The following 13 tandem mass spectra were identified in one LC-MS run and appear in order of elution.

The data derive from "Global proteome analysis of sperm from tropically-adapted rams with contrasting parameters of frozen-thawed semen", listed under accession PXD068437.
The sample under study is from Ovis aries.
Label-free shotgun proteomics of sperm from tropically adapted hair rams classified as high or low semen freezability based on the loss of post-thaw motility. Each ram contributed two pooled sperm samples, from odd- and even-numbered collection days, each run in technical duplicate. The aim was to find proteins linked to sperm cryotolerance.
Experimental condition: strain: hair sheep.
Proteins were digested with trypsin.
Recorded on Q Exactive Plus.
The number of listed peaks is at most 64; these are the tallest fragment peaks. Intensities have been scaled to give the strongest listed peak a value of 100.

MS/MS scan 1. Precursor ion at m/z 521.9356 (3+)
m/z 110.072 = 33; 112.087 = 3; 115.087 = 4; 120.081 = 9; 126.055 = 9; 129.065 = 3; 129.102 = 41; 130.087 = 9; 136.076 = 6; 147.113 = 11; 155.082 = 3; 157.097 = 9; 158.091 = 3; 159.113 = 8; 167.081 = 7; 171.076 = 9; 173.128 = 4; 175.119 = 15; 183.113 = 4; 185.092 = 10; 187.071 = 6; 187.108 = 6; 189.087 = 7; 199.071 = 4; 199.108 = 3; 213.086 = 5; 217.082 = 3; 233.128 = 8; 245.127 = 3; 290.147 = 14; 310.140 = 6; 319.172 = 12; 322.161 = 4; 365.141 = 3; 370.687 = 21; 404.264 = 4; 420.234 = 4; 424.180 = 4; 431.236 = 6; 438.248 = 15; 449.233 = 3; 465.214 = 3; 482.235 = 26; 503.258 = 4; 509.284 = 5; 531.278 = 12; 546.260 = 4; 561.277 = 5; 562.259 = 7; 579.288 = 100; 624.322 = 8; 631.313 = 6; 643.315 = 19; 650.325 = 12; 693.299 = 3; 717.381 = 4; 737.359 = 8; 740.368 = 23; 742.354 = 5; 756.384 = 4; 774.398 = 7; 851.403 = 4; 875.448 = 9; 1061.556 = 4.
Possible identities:
  KKFPPDNSAPYGSR (0.99)
Mods: none
Ions assigned: 112.087 imm R-NH3, 120.081 imm F, 129.102 b2++, 136.076 imm Y, 158.091 y1-NH3, 175.119 y1, 185.092 int. PD-CO, 213.086 int. PD, 245.127 y2-NH3, 290.147 y5++, 310.140 int. PPD, 319.172 y3, 404.264 b3, 424.180 int. PPDN, 465.214 y4-NH3, 482.235 y4, 561.277 y5-H2O, 562.259 y5-NH3, 579.288 y5, 643.315 b12-NH3++, 650.325 y6, 737.359 y7, 851.403 y8

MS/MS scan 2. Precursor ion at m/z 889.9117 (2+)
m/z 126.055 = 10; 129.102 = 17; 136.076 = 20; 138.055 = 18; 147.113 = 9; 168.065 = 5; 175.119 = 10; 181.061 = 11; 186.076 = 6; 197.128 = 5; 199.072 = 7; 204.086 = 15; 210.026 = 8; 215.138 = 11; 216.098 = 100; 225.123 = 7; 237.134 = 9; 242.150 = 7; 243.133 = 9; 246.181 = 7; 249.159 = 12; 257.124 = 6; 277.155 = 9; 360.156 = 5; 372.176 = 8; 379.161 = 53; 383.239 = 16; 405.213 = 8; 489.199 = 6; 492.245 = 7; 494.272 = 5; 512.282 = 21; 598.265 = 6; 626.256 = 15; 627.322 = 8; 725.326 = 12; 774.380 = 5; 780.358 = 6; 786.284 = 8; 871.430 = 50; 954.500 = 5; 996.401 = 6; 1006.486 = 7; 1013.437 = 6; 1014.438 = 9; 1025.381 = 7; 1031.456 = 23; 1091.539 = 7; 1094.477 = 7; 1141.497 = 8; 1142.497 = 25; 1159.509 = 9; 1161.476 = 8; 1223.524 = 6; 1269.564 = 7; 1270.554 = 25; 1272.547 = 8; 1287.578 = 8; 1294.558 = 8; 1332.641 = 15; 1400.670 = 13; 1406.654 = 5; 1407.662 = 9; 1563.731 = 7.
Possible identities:
  ELEIAEAQDSNTEMAK (0.90)
Mods: none
Ions assigned: 129.102 y1-H2O, 147.113 y1, 215.138 a2, 225.123 b2-H2O, 243.133 b2, 372.176 b3, 780.358 y7, 1094.477 y10, 1223.524 y11, 1294.558 y12

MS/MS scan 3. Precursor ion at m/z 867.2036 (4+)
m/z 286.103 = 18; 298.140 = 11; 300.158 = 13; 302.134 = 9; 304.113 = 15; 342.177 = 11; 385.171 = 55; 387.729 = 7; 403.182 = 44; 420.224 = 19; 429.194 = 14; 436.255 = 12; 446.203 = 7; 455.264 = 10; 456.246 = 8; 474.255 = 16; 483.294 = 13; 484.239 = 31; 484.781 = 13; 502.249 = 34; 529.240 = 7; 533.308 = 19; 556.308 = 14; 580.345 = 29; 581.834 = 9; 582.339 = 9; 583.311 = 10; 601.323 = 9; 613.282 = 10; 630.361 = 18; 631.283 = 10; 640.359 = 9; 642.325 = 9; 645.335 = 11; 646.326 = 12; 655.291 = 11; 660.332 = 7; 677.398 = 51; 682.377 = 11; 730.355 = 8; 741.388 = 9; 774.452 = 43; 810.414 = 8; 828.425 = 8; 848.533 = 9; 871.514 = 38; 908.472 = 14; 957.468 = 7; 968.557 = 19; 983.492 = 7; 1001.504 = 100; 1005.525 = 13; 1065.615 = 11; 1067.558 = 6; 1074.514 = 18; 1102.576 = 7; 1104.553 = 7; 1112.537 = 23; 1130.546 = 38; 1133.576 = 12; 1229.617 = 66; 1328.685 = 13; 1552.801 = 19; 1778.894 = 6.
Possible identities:
  VEAEPEPPPQPQPEPVKEEVPPPPPPPPPPAAK (0.90)
Mods: none
Ions assigned: 298.140 int. AEP, 300.158 b3, 387.729 y8++, 420.224 int. PPPQ, 429.194 b4, 436.255 y9++, 483.294 y5, 484.781 y10++, 533.308 y11++, 580.345 y6, 581.834 y12++, 582.339 y12++ iso1, 583.311 int. PVKEE, 630.361 y13++, 645.335 int. PPPQPQ, 655.291 b6, 677.398 y7, 682.377 int. PVKEEV, 774.452 y8, 871.514 y9, 968.557 y10, 1065.615 y11, 1074.514 b10

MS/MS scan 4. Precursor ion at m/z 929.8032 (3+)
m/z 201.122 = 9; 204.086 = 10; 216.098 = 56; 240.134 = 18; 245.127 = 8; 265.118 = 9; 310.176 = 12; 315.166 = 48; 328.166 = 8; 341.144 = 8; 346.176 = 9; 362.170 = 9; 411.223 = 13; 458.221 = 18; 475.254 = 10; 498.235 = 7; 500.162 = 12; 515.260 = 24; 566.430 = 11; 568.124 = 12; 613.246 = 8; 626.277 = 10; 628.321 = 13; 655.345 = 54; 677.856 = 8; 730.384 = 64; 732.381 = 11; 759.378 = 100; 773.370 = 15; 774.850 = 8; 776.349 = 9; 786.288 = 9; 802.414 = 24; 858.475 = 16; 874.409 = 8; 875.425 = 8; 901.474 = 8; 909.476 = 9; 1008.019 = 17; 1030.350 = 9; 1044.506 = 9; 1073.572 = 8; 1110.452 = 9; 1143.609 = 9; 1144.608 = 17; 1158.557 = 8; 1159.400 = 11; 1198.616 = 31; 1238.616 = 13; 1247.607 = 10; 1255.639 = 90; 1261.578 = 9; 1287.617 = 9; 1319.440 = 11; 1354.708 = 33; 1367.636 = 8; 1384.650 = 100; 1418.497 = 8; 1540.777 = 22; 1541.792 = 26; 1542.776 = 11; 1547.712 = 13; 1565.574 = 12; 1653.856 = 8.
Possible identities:
  AEKETVDPTYLWVGPNEKPLSGSNR (0.90)
Mods: none
Ions assigned: 341.144 int. PNE, 362.170 int. PTY, 458.221 b4, 475.254 int. PTYL, 628.321 y12++, 677.856 y13++, 730.384 y7, 773.370 b7, 858.475 y8, 1008.019 y18++, 1198.616 y11, 1238.616 y12-NH3, 1247.607 b11, 1255.639 y12, 1354.708 y13, 1540.777 y14, 1541.792 y14 iso1, 1653.856 y15

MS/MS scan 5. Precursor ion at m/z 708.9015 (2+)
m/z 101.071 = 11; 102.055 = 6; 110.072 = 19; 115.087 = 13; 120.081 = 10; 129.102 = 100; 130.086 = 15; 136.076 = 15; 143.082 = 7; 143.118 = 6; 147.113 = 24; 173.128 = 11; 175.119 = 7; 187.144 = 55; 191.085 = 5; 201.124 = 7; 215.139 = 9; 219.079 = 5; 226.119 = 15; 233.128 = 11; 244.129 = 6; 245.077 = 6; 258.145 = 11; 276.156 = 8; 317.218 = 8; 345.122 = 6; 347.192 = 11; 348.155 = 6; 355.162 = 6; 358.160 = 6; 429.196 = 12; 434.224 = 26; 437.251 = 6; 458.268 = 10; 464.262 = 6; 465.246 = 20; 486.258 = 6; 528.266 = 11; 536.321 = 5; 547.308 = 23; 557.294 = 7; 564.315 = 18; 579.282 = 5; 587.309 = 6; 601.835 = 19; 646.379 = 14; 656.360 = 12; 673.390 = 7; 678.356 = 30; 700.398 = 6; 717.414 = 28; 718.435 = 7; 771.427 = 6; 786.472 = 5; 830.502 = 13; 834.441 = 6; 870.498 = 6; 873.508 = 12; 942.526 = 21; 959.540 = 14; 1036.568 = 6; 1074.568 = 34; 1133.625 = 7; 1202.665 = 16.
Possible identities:
  TLKDEIAVLSAEK (0.99)
Mods: none
Ions assigned: 102.055 imm E, 129.102 y1-H2O, 130.086 y1-NH3, 147.113 y1, 173.128 int. LS-CO, 187.144 a2, 201.124 int. LS, 215.139 b2, 244.129 int. KD, 245.077 int. DE, 258.145 y2-H2O, 276.156 y2, 347.192 y3, 358.160 int. DEI, 429.196 int. DEIA, 434.224 y4, 486.258 int. LKDE, 547.308 y5, 587.309 b5, 601.835 y11++, 646.379 y6, 717.414 y7, 771.427 b7, 830.502 y8, 870.498 b8, 959.540 y9, 1074.568 y10, 1202.665 y11
Probably co-isolated: VDIHVNPQSPYSLQEVAVK/3 at m/z 708.38, with 317.218 y3, 465.246 b4, 564.315 b5, 673.390 y6, 678.356 b6, 786.472 y7, 873.508 y8, 1036.568 y9, 1133.625 y10

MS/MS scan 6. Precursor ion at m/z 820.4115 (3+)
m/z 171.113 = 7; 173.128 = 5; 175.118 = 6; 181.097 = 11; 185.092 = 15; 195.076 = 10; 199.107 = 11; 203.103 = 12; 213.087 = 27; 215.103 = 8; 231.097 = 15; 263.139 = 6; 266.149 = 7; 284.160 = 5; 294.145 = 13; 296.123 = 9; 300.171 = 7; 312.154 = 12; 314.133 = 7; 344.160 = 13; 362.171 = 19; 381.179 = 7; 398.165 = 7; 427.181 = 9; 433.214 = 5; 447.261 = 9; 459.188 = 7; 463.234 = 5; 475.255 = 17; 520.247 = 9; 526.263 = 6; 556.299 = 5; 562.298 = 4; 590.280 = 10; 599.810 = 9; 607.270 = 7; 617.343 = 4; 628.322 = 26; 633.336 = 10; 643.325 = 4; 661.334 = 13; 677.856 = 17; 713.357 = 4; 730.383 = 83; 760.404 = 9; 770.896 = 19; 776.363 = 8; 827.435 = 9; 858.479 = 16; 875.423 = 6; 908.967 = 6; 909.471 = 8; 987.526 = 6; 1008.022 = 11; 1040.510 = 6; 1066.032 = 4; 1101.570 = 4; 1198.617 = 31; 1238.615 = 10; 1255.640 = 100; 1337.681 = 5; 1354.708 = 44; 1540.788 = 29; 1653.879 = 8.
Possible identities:
  ETVDPTYLWVGPNEKPLSGSNR (0.99)
Mods: none
Ions assigned: 171.113 int. PT-CO, 175.118 y1, 181.097 int. PT-H2O, 199.107 int. PT, 203.103 a2, 213.087 b2-H2O, 215.103 int. VD, 231.097 b2, 296.123 int. DPT-H2O, 300.171 int. LW, 312.154 b3-H2O, 314.133 int. DPT, 344.160 int. PTY-H2O, 362.171 int. PTY, 398.165 int. GPNE, 427.181 b4-H2O, 433.214 y4, 463.234 int. YLW, 475.255 int. PTYL, 520.247 y5, 562.298 int. YLWV, 599.810 y11++, 628.322 y12++, 633.336 y6, 661.334 int. PTYLW, 677.856 y13++, 713.357 y7-NH3, 730.383 y7, 760.404 int. PTYLWV, 770.896 y14++, 827.435 y15++, 858.479 y8, 908.967 y16++, 909.471 y16++ iso1, 987.526 y9, 1008.022 y18++, 1101.570 y10, 1198.617 y11, 1238.615 y12-NH3, 1255.640 y12, 1337.681 y13-NH3, 1354.708 y13, 1540.788 y14, 1653.879 y15

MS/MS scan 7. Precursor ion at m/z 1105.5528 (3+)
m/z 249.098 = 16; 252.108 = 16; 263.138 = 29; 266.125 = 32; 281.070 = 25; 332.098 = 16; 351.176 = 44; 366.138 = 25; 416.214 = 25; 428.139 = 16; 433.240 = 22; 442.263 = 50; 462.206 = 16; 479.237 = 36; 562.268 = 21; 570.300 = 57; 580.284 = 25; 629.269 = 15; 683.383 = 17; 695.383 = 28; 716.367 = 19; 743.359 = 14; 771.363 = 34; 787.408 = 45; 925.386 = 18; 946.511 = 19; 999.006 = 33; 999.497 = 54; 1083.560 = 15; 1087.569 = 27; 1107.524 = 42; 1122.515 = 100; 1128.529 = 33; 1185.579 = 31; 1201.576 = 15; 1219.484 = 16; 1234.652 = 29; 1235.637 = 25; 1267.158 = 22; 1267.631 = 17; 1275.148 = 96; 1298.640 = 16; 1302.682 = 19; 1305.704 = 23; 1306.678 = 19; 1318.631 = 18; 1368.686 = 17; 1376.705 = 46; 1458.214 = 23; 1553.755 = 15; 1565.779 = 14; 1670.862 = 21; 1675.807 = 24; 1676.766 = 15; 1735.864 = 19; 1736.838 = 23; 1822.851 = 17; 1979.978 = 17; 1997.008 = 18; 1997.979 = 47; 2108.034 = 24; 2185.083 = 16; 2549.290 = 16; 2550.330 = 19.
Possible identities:
  VNHQTGPIVWGEPGTNGQHAFYQLIHQGTK (0.90)
Mods: none
Ions assigned: 351.176 b3, 416.214 y4-NH3, 433.240 y4, 462.206 b4-NH3, 479.237 b4, 562.268 b5-H2O, 570.300 y5, 580.284 b5, 683.383 y6, 946.511 b9, 999.006 y18++, 1234.652 y10, 1305.704 y11, 1979.978 y18-NH3, 1997.008 y18, 2108.034 y19-H2O

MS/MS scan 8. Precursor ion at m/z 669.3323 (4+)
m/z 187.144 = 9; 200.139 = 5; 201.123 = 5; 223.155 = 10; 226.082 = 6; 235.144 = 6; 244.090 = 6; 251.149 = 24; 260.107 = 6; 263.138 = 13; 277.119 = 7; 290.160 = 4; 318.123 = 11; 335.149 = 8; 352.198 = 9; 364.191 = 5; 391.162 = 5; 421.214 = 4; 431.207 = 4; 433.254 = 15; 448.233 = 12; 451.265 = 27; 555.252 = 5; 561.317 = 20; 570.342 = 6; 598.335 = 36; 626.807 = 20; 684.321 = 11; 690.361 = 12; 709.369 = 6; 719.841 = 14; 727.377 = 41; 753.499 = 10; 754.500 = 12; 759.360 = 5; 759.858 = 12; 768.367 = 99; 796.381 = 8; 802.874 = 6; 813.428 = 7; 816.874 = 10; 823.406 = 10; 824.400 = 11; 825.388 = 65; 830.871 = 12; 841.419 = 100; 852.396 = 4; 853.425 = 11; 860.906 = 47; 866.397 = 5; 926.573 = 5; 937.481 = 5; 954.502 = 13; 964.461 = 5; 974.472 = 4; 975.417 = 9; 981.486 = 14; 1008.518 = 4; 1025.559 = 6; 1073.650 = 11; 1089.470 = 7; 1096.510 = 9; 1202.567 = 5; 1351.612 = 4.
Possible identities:
  HLTVFENLANPADRDQYELLC[Carbamidomethyl]R (0.99)
Mods: carbamidomethylation on C21
Ions assigned: 201.123 int. TV, 223.155 a2, 226.082 int. EN-H2O, 244.090 int. EN, 251.149 b2, 277.119 int. FE, 318.123 y2-NH3, 335.149 y2, 352.198 b3, 364.191 b6++, 391.162 int. FEN, 421.214 b7++, 431.207 y3-NH3, 433.254 b4-H2O, 448.233 y3, 451.265 b4, 555.252 int. PADRD, 561.317 y4, 570.342 a5, 598.335 b5, 626.807 y9++, 684.321 y10++, 690.361 y5, 709.369 b6-H2O, 719.841 y11++, 727.377 b6, 759.360 y12-H2O++, 759.858 y12-NH3++, 768.367 y12++, 813.428 a7, 816.874 y13-NH3++, 823.406 b7-H2O, 824.400 b7-NH3, 825.388 y13++, 841.419 b7, 852.396 y14-NH3++, 853.425 y6, 860.906 y14++, 937.481 b8-NH3, 954.502 b8, 964.461 y7-NH3, 974.472 y16++, 981.486 y7, 1008.518 b9-NH3, 1096.510 y8

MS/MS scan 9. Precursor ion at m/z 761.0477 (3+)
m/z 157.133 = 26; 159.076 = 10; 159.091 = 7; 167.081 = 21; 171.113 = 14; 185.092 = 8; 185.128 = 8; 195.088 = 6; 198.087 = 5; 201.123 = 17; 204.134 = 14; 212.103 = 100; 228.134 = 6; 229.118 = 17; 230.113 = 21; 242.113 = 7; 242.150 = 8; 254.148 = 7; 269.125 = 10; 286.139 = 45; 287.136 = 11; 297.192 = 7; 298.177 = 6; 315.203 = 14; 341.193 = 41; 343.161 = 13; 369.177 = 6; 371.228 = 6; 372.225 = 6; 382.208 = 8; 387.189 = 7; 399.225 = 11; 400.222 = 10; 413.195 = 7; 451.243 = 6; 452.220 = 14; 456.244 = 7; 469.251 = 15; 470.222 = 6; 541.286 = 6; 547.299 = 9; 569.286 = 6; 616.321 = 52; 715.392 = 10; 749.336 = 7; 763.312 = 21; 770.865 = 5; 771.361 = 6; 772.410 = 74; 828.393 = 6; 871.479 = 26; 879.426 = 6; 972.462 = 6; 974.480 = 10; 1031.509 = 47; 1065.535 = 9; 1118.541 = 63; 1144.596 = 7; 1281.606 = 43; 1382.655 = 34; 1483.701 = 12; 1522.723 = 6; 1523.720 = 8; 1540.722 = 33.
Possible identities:
  GTAIGIDLGTTYSC[Carbamidomethyl]VGVFQHGK (0.99)
Mods: carbamidomethylation on C14
Ions assigned: 157.133 int. AI-CO, 159.076 b2, 171.113 int. IG, 185.128 int. AI, 195.088 int. HG, 201.123 int. ID-CO, 204.134 y2, 212.103 b3-H2O, 229.118 int. ID, 230.113 b3, 242.150 int. AIG, 286.139 int. GID, 341.193 y3, 372.225 a5, 382.208 b5-H2O, 387.189 int. DLGT, 399.225 int. IGID, 400.222 b5, 413.195 int. FQH, 451.243 y4-H2O, 452.220 y4-NH3, 469.251 y4, 616.321 y5, 715.392 y6, 770.865 y14++, 771.361 y14++ iso1, 772.410 y7, 871.479 y8, 1031.509 y9, 1118.541 y10, 1281.606 y11, 1382.655 y12, 1483.701 y13, 1522.723 y14-H2O, 1523.720 y14-H2O iso1, 1540.722 y14

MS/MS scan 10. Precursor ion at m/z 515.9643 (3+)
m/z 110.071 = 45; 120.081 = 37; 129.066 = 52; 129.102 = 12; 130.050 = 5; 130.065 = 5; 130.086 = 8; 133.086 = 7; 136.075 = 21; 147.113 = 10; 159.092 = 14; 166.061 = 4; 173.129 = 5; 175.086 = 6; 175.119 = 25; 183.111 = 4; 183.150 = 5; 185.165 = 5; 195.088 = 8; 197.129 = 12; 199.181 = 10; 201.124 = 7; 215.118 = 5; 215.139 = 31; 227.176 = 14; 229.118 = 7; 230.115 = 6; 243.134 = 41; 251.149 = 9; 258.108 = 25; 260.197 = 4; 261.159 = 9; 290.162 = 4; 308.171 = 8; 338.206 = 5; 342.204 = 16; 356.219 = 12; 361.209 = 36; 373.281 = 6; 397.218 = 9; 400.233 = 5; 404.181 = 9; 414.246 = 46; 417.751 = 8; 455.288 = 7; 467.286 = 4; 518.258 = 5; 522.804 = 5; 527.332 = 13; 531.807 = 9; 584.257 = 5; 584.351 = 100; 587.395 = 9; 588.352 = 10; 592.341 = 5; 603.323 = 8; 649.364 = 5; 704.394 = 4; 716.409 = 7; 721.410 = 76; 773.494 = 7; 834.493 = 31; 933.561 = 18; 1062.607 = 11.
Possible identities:
  GAEILEVLHGLPAAR (0.99)
Mods: none
Ions assigned: 110.071 imm H, 129.066 b2, 175.119 y1, 195.088 int. HG, 199.181 int. IL-CO, 201.124 int. EV-CO, 215.139 int. EI-CO, 227.176 int. IL, 229.118 int. EV, 230.115 a3, 243.134 int. EI, 251.149 int. LH, 258.108 b3, 308.171 int. LHG, 338.206 int. EIL-H2O, 342.204 int. LEV, 356.219 int. EIL, 361.209 y7++, 397.218 y4-NH3, 414.246 y4, 417.751 y8++, 455.288 int. ILEV, 467.286 y9++, 522.804 y10-H2O++, 527.332 y5, 531.807 y10++, 584.351 y6, 588.352 y11++, 721.410 y7, 834.493 y8, 933.561 y9, 1062.607 y10

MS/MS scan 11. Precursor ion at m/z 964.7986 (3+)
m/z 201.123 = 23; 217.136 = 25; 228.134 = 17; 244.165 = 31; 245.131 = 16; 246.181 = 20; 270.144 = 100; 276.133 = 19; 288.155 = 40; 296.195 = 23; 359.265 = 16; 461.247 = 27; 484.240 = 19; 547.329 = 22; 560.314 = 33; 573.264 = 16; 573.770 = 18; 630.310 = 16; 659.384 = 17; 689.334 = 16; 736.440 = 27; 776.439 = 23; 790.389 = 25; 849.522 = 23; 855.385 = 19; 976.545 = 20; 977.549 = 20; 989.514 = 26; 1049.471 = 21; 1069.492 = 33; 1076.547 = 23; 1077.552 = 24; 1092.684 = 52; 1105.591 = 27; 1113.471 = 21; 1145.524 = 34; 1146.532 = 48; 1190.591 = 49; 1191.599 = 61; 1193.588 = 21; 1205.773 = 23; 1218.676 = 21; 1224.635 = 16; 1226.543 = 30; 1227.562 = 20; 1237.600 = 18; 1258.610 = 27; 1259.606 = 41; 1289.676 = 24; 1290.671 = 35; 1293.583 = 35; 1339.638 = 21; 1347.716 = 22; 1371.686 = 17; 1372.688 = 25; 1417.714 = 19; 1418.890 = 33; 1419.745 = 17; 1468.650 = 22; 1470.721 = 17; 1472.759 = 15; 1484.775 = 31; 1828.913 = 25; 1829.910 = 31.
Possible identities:
  SSLMGC[Carbamidomethyl]SIEVTNEHELESLTQGMLVK (0.90)
Mods: carbamidomethylation on C6
Ions assigned: 246.181 y2, 270.144 b3-H2O, 288.155 b3, 359.265 y3, 547.329 y5, 776.439 y7, 976.545 y9, 977.549 y9 iso1, 1076.547 y19-H2O++, 1105.591 y10, 1218.676 y11, 1237.600 y22++, 1347.716 y12, 1484.775 y13, 1828.913 y16, 1829.910 y16 iso1

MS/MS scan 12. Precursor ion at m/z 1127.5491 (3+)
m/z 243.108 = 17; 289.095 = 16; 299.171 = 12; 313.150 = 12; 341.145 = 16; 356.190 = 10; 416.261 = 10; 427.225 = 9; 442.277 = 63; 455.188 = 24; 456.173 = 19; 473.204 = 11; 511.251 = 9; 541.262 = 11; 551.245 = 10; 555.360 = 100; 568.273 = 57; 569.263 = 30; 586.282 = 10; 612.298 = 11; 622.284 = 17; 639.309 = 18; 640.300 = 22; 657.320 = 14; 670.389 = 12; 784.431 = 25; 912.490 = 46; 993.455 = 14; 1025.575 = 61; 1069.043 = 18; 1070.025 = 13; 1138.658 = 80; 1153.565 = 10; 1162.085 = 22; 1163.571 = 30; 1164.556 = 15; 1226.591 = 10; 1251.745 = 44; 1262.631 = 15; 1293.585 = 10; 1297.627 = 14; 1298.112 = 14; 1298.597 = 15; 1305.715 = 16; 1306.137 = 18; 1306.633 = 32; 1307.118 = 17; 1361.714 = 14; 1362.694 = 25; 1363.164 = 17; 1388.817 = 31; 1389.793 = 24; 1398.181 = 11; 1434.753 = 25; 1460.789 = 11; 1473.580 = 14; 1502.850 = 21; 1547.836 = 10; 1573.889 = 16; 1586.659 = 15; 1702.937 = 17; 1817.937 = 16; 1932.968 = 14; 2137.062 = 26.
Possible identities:
  ETGANLAIC[Carbamidomethyl]QWGFDDEANHLLLQNDLPAVR (0.99)
Mods: carbamidomethylation on C9
Ions assigned: 243.108 int. QN, 289.095 int. C[Carbamidomethyl]Q, 299.171 int. ANL, 341.145 b4-H2O, 356.190 int. LQN, 442.277 y4, 455.188 b5-H2O, 456.173 b5-NH3, 473.204 b5, 555.360 y5, 568.273 b6-H2O, 569.263 b6-NH3, 586.282 b6, 639.309 b7-H2O, 640.300 b7-NH3, 657.320 b7, 670.389 y6, 784.431 y7, 912.490 y8, 1025.575 y9, 1069.043 y19++, 1138.658 y10, 1153.565 y20-NH3++, 1162.085 y20++, 1251.745 y11, 1297.627 y22-NH3++, 1306.137 y22++, 1306.633 y22++ iso1, 1388.817 y12, 1398.181 y24++, 1502.850 y13, 1573.889 y14, 1702.937 y15, 1817.937 y16, 1932.968 y17, 2137.062 y19

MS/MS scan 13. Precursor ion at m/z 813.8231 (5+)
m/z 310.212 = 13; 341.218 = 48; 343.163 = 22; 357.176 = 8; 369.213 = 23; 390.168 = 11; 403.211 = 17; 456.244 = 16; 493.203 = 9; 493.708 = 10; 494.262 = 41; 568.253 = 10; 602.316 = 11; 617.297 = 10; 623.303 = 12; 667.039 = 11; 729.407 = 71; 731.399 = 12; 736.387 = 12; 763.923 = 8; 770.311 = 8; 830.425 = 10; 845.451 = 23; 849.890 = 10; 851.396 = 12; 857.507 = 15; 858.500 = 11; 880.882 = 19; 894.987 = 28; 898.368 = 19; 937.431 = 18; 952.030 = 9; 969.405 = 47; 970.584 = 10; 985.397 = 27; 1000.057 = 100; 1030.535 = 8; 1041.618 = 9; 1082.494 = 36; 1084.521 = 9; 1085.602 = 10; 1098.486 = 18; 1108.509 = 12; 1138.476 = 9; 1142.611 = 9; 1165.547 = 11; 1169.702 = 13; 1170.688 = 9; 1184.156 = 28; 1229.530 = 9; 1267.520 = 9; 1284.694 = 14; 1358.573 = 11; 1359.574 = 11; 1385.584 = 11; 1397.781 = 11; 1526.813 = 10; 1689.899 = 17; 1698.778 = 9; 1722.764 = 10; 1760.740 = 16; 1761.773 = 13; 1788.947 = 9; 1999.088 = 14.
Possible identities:
  HLEGMSDQAIM[Oxidation]ELNLPTGIPIVYELDQALKPTKPMR (0.99)
Mods: oxidation on M11
Ions assigned: 310.212 int. PIV, 341.218 int. LNL, 357.176 int. ELN, 369.213 int. LPTG, 390.168 int. IM[Oxidation]E, 403.211 y3, 568.253 b5, 602.316 int. PIVYE, 667.039 y17+++, 729.407 y6, 763.923 y13++, 770.311 b7, 845.451 y14++, 849.890 b15++, 857.507 y7, 894.987 y15++, 898.368 b8, 969.405 b9, 970.584 y8, 1000.057 y17++, 1041.618 y9, 1082.494 b10, 1184.156 y21++, 1229.530 b11, 1284.694 y11, 1358.573 b12, 1359.574 b12 iso1, 1397.781 y12, 1526.813 y13, 1689.899 y14, 1698.778 b15, 1788.947 y15, 1999.088 y17